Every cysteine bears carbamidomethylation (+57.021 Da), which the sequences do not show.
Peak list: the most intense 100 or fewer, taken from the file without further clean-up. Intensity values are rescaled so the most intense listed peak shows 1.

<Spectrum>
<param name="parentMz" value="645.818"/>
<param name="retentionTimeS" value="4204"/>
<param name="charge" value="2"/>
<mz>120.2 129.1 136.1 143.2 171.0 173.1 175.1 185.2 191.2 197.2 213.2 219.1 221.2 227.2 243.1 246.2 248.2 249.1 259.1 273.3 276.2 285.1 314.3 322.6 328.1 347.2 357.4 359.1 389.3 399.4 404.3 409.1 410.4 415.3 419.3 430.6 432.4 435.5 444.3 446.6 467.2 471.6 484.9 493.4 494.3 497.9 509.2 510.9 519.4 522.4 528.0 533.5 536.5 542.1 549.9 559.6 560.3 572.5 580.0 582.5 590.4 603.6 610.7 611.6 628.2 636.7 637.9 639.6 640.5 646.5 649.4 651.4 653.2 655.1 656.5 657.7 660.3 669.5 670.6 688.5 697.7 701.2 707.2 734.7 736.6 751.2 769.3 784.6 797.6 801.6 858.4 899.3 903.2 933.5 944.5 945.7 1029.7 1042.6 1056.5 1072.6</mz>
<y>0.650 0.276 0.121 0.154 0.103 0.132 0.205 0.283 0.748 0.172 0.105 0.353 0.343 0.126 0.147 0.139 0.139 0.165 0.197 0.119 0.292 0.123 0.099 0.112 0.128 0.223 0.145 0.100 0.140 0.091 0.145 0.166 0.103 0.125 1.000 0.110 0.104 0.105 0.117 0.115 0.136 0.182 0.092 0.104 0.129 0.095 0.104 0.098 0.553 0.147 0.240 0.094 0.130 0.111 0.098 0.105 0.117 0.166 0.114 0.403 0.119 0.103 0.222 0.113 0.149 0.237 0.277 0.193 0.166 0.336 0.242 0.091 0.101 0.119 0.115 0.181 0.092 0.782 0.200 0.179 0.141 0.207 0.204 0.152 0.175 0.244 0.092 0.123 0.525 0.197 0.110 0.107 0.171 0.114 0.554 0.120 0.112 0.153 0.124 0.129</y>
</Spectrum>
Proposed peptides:
* AFQFQSYPFR - near certain
Formula: C63H83N15O15
Calculated mass: 1289.6193 Da
Neutral mass: 1289.621 Da
Fragment matches: 120.2 imm. F, 136.1 imm. Y, 175.1 y1, 191.2 a2, 219.1 b2, 347.2 b3, 419.3 y3, 494.3 b4, 582.5 y4, 669.5 y5, 670.6 y5 isotope, 797.6 y6, 944.5 y7, 945.7 y7 isotope, 1072.6 y8

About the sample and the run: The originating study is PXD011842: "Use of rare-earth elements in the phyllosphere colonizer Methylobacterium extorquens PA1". The sample derives from Methylorubrum extorquens PA1. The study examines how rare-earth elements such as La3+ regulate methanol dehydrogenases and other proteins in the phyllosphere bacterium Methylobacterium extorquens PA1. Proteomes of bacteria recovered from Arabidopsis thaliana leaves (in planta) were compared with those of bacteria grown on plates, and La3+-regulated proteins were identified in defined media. Recorded for this sample: strain: PA1; material: bacterial cells. The enzyme used for digestion was trypsin. Recorded with HCD fragmentation (instrument: Orbitrap Fusion). Fragments were measured at unit resolution, so match them within 0.5 m/z.